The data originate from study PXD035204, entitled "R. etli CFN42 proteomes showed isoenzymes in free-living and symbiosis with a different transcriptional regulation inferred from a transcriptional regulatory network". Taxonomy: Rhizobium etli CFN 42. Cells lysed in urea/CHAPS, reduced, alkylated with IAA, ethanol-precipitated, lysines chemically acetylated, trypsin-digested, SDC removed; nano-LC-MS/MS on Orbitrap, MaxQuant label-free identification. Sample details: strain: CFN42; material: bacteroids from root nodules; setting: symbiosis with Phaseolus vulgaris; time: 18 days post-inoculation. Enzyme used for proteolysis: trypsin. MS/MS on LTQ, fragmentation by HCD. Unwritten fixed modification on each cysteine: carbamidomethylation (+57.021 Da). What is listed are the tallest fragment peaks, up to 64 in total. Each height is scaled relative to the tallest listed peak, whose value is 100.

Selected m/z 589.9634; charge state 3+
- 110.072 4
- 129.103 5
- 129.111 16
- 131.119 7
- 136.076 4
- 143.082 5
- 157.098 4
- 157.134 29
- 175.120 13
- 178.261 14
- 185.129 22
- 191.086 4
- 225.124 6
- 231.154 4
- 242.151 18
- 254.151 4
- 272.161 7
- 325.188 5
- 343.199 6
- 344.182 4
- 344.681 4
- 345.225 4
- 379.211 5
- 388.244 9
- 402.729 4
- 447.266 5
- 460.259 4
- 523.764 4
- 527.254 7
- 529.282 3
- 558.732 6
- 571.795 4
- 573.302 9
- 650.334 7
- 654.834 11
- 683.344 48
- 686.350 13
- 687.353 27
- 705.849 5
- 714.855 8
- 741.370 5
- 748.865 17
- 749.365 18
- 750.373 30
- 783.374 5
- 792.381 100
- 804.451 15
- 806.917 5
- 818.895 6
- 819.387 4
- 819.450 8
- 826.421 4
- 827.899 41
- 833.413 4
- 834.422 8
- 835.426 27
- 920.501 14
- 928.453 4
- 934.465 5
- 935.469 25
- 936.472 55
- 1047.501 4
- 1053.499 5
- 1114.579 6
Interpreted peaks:
- 175.120: y1
- 388.244: y3
- 573.302: y10++
- 654.834: y11++
- 683.344: y12++
- 748.865: y13++
- 792.381: y14++
- 827.899: y15++
- 185.129: b2
- 272.161: b3
- 928.453: y8-NH3
- 783.374: y14-H2O++
- 818.895: y15-H2O++
- 819.387: y15-NH3++
- 254.151: b3-H2O
- 157.134: a2
- 136.076: imm Y
- 749.365: y13++ isotope
Peptide matches:
1. LASMGYTVLEAEN[+0.9840]GRR, probability 0.90
Elemental formula: C74H122N22O26S; Calculated monoisotopic mass: 1766.8621 Da; Error: +3.5 ppm; Share of listed intensity explained: 45%; Organism: Rhizobium etli; Residues whose order the peaks leave open: T7-N13, G14-R15